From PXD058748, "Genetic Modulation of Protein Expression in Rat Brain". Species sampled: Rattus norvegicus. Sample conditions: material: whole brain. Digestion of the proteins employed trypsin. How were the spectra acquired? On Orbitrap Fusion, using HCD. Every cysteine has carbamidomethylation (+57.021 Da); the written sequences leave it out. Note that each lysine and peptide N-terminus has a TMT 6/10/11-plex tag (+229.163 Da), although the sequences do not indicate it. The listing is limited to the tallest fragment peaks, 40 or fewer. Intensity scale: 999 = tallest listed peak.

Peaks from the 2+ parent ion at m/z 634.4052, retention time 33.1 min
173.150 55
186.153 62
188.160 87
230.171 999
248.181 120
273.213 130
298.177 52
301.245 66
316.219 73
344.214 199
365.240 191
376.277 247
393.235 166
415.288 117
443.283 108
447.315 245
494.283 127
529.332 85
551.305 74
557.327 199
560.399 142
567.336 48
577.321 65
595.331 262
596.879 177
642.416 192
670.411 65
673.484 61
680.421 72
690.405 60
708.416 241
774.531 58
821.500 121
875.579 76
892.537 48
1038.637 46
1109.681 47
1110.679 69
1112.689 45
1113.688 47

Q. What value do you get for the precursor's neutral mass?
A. 1266.796 Da, obtained as 2 × (m/z − 1.00728).

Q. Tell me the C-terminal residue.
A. The residue is lysine (K).

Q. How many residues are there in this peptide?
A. 7 amino acid residues.

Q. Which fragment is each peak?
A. 376.277 [y1 +K], 447.315 [y2 +A], 560.399 [y3 +I], 673.484 [y4 +L], 774.531 [y5 +T], 875.579 [y6 +T], 393.235 [b1 +Y], 494.283 [b2 +T], 595.331 [b3 +T], 708.416 [b4 +L], 821.500 [b5 +I], 892.537 [b6 +A], 577.321 [b3-H2O], 690.405 [b4-H2O], 365.240 [a1], 567.336 [a3], 680.421 [a4], 230.171 [cleaved tag]

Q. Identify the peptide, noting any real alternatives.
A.
1. YTTLIAK	high

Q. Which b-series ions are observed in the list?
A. b1, b2, b3, b4, b5 and b6.

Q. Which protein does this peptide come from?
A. Testin (Tes, Q2LAP6), residues 72 to 78; the same sequence is also encoded elsewhere (other genes: 1).

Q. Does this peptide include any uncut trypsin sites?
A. None present.

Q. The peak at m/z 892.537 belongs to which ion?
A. The ion at m/z 892.537 is b6, corresponding to the first 6 residues (YTTLIA), charge 1+.